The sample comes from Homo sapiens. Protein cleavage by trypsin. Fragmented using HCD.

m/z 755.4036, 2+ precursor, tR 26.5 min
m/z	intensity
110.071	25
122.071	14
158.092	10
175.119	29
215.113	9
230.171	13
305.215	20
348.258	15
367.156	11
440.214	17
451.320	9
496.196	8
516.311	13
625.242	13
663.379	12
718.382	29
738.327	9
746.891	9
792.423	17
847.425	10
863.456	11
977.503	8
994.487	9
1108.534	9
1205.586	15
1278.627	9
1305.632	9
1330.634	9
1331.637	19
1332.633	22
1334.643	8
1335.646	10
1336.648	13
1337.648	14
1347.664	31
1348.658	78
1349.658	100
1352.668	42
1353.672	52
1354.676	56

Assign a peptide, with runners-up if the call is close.
#1 [TMTpro]-PNFEANTTVGR (99%)

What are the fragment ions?
  158.092 y1-NH3
  175.119 y1
  215.113 y2-NH3
  305.215 tag ion
  516.311 b2
  663.379 b3
  718.382 y7
  746.891 prec-NH3^2
  792.423 b4
  847.425 y8
  863.456 b5
  977.503 b6
  994.487 y9
  1108.534 y10